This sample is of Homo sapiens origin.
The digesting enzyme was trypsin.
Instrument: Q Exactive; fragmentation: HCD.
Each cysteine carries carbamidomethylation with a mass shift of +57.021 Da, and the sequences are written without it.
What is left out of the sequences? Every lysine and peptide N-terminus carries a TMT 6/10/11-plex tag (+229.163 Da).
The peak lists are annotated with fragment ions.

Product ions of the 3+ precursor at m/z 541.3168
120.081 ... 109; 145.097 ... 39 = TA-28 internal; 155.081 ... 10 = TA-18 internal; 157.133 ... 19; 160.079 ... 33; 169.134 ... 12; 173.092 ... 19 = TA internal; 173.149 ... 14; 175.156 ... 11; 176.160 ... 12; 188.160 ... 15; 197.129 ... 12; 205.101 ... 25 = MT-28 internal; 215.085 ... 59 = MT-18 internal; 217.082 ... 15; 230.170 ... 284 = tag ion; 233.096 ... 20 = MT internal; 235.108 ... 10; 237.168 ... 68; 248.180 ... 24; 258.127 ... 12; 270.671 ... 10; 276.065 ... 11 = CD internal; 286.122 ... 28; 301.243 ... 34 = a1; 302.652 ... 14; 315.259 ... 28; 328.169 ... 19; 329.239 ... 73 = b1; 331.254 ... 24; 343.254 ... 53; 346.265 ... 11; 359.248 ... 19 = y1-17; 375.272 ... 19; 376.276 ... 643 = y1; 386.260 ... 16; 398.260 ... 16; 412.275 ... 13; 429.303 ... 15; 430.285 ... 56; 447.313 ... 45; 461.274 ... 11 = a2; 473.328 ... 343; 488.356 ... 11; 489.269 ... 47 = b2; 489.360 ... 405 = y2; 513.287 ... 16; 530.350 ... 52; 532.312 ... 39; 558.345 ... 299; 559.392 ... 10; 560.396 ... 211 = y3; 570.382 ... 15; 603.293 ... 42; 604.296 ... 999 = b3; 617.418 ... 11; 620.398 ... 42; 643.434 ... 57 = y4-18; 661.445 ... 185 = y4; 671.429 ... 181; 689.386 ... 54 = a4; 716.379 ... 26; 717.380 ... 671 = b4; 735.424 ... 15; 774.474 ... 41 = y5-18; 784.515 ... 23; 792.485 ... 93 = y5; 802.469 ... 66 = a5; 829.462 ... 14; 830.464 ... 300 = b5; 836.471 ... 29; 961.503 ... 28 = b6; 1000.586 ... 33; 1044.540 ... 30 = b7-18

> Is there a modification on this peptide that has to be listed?
No modifications to list.

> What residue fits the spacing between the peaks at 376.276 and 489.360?
The difference is 113.084, which corresponds to leucine or isoleucine (L/I), residue mass 113.084.

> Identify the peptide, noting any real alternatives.
VCDLIMTAIK, 99%
Likely co-fragmented peptide: LSQILTDFPK, charge 3, m/z 540.66; its peaks: b2 430.285, y2 473.328, b3 558.345, y3 620.398, b4 671.429, y4 735.424, b5 784.515, y5 836.471, b7 1000.586